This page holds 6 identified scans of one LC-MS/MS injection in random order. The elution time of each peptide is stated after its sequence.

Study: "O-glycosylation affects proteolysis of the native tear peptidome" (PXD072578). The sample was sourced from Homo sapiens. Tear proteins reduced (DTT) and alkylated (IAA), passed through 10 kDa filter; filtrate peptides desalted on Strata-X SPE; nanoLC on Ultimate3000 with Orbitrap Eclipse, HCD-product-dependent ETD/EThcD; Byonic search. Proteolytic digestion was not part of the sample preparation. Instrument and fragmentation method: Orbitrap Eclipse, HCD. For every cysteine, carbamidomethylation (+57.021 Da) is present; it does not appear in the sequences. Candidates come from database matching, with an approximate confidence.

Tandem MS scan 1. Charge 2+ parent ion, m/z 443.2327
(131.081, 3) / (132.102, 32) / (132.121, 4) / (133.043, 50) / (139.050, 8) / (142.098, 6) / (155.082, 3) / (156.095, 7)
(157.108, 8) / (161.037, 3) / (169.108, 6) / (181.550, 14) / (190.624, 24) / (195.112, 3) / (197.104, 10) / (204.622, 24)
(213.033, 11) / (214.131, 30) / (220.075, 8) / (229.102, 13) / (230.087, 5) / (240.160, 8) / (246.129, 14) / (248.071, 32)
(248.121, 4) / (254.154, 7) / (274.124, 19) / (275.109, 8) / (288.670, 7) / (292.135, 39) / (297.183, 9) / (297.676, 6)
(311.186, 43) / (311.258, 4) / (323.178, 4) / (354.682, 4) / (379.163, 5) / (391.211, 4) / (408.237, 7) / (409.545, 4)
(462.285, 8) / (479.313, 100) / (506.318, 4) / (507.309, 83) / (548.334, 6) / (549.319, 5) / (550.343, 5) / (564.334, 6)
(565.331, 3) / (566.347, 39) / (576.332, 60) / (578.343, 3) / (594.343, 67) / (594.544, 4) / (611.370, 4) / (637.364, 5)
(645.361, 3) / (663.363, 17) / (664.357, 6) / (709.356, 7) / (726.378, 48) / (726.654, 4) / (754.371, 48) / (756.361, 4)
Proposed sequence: RGPPVSCI
Match confidence: high
Annotated peaks:
132.102,y1
292.135,y2
379.163,y3
214.131,b2
311.186,b3
408.237,b4
204.622,b4++
507.309,b5
254.154,b5++
594.343,b6
297.676,b6++
754.371,b7
274.124,y2-H2O
197.104,b2-NH3
391.211,b4-NH3
576.332,b6-H2O
288.670,b6-H2O++
479.313,a5
566.347,a6
726.378,a7
155.082,internal GP
195.112,internal PP
220.075,internal SC-CO
248.071,internal SC
133.043,imm(C(cam))
tR = 32.7 min

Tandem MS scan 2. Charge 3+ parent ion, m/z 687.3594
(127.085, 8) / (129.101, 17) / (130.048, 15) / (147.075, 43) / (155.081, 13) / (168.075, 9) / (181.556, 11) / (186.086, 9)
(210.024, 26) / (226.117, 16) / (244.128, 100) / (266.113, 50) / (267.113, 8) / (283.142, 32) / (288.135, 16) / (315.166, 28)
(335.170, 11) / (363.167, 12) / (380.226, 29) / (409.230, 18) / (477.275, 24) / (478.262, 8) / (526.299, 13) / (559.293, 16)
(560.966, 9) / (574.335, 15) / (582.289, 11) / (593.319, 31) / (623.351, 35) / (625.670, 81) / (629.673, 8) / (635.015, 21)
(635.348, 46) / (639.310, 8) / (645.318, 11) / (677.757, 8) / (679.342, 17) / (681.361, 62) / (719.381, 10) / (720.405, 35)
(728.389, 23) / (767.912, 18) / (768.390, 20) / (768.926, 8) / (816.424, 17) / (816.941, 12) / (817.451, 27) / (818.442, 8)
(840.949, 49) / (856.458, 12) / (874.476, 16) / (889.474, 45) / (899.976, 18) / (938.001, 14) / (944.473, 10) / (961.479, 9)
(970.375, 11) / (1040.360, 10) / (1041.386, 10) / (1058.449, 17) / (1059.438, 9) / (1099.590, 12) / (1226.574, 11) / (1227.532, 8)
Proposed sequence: QGPPPQGGNKPQGPPPPGKPQ
Match confidence: high
Annotated peaks:
147.075,y1
244.128,y2
526.299,y5
623.351,y6
720.405,y7
817.451,y8
409.230,y8++
874.476,y9
1099.590,y11
728.389,y15++
840.949,y17++
889.474,y18++
593.319,y18+++
938.001,y19++
625.670,y19+++
186.086,b2
283.142,b3
961.479,b10
816.424,b17++
130.048,y1-NH3
226.117,y2-H2O
168.075,b2-H2O
266.113,b3-NH3
363.167,b4-NH3
944.473,b10-NH3
1226.574,b13-NH3
899.976,b19-H2O++
681.361,p-H2O+++
127.085,internal GP-CO
155.081,internal GP
574.335,internal PPPPGK
tR = 24.9 min

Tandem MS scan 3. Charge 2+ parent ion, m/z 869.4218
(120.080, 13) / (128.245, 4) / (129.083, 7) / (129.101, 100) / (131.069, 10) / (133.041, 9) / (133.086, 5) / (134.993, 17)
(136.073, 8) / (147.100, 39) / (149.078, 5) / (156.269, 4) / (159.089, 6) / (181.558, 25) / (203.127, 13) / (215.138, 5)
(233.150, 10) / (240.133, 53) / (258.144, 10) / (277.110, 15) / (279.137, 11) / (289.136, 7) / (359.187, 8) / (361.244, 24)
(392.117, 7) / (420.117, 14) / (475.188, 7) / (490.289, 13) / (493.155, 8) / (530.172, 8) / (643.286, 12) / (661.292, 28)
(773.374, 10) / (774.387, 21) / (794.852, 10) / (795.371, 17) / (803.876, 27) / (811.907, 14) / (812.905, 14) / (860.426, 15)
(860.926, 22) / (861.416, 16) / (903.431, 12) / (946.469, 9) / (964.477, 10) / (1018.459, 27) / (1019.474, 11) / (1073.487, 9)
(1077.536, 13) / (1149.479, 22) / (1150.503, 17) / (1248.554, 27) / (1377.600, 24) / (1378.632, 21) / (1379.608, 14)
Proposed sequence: DSGCKLLEDMVEKTI
Match confidence: high
Annotated peaks:
233.150,y2
361.244,y3
490.289,y4
964.477,y8
1077.536,y9
811.907,y14++
420.117,b4
661.292,b6
774.387,b7
903.431,b8
1018.459,b9
1149.479,b10
1248.554,b11
1377.600,b12
803.876,b14++
215.138,y2-H2O
946.469,y8-H2O
643.286,b6-H2O
795.371,b14-NH3++
860.426,p-H2O++
860.926,p-NH3++
240.133,internal EK-H2O
258.144,internal EK
475.188,internal EDMV
tR = 71.4 min

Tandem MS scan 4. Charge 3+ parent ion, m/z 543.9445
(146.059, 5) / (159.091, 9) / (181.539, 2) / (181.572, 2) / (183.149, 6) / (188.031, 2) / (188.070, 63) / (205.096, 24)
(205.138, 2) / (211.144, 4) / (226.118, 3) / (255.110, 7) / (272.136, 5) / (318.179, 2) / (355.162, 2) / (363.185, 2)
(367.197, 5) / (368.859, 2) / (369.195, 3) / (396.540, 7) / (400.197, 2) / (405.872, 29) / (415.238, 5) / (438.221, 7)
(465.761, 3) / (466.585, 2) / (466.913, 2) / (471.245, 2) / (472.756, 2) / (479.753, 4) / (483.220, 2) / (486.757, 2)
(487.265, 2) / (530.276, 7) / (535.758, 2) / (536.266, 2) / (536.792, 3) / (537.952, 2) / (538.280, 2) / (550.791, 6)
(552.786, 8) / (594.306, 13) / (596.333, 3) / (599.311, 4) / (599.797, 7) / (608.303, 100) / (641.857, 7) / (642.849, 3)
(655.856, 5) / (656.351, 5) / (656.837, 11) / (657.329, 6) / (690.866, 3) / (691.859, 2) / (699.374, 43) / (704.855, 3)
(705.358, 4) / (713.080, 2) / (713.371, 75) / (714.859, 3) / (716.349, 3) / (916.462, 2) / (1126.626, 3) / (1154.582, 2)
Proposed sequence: DRPARHPQEQPLW
Match confidence: high
Annotated peaks:
205.096,y1
318.179,y2
415.238,y3
272.136,b2
369.195,b3
596.333,b5
367.197,b6++
479.753,b8++
608.303,b10++
656.837,b11++
713.371,b12++
255.110,b2-NH3
716.349,b6-NH3
471.245,b8-NH3++
535.758,b9-NH3++
599.797,b10-NH3++
704.855,b12-NH3++
537.952,p-H2O+++
538.280,p-NH3+++
183.149,internal PL-CO
211.144,internal PL
226.118,internal PQ
355.162,internal PQE
483.220,internal PQEQ
159.091,imm(W)
705.358,b12-NH3++ isotope
tR = 34.8 min

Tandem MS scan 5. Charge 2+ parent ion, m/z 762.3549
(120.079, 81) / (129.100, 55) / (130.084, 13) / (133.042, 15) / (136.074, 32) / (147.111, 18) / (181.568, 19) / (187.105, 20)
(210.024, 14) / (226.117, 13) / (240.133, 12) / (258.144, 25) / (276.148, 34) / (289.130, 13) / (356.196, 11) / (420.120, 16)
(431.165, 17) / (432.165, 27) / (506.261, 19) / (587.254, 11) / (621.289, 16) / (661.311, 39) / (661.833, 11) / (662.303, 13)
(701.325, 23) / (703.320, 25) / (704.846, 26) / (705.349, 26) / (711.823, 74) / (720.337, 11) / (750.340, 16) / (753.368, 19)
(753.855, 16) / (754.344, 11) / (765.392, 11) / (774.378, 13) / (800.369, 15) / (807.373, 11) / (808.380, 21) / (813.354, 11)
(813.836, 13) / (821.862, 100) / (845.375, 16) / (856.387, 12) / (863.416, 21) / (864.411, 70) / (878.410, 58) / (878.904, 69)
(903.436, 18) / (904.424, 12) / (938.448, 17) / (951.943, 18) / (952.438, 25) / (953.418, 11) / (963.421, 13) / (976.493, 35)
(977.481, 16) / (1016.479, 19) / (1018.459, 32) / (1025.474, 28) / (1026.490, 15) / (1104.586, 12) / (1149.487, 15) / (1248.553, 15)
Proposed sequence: DSGCKLLEDMVEK
Match confidence: high
Annotated peaks:
147.111,y1
506.261,y4
621.289,y5
750.340,y6
863.416,y7
976.493,y8
1104.586,y9
704.846,y12++
420.120,b4
774.378,b7
903.436,b8
1018.459,b9
1149.487,b10
1248.553,b11
129.100,y1-H2O
130.084,y1-NH3
258.144,y2-H2O
753.855,p-NH3++
133.042,imm(C(cam))
705.349,y12++ isotope
tR = 54.8 min

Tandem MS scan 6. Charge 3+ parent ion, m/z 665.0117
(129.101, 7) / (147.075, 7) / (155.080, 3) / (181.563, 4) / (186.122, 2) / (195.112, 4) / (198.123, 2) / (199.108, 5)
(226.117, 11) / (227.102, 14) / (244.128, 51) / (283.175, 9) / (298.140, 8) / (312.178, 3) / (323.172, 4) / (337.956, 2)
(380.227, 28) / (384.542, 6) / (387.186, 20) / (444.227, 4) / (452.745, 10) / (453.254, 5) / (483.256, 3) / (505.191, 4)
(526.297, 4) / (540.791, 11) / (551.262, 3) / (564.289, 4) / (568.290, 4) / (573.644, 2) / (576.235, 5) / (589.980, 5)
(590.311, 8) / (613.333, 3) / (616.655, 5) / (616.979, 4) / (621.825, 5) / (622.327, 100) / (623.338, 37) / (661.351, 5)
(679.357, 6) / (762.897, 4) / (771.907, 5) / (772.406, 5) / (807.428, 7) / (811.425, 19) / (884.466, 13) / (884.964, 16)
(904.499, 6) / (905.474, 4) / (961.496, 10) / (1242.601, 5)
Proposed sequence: GAPPQGGNKPQGPPSPPGKPQ
Match confidence: high
Annotated peaks:
147.075,y1
244.128,y2
526.297,y5
312.178,y6++
807.428,y8
904.499,y9
452.745,y9++
961.496,y10
771.907,y16++
884.466,y18++
622.327,y19+++
226.117,b3
323.172,b4
227.102,y2-NH3
762.897,y16-H2O++
444.227,b10-NH3++
198.123,a3
283.175,internal PGK
380.227,internal PPGK
772.406,y16++ isotope
884.964,y18++ isotope
tR = 26.8 min